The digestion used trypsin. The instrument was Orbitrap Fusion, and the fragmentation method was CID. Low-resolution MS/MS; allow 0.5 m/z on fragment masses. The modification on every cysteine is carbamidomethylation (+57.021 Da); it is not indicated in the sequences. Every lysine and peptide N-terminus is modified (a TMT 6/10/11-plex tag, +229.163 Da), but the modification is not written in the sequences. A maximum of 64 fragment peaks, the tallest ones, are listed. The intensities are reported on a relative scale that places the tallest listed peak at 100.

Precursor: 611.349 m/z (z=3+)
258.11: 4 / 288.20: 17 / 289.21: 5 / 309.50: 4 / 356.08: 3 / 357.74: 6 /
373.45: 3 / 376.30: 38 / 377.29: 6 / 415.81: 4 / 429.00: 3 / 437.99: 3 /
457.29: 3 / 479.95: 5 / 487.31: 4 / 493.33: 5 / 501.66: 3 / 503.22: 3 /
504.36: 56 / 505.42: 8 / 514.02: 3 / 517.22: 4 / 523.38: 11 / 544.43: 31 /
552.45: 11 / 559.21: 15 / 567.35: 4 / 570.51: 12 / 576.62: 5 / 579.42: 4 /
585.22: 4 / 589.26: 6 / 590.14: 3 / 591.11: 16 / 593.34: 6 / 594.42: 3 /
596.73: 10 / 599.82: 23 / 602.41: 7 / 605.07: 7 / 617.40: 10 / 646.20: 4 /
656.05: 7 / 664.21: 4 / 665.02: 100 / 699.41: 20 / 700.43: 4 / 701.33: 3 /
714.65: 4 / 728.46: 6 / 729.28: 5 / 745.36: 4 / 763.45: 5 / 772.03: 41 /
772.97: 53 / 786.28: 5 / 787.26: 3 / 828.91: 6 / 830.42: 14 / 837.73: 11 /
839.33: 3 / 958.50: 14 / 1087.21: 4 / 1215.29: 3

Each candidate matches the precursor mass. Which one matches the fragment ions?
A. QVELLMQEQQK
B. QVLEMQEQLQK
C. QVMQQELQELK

It's B: QVLEMQEQLQK.

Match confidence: 0.99
What each peak is:
376.30: y1
377.29: y1 isotope
415.81: b5^2
437.99: y5^2
457.29: b2
487.31: y2-NH3
504.36: y2
505.42: y2 isotope
544.43: b7^2
552.45: b3-H2O
567.35: y7^2
570.51: b3
617.40: y3
665.02: b9^2
699.41: b4
700.43: b4 isotope
728.46: y4-NH3
830.42: b5
958.50: b6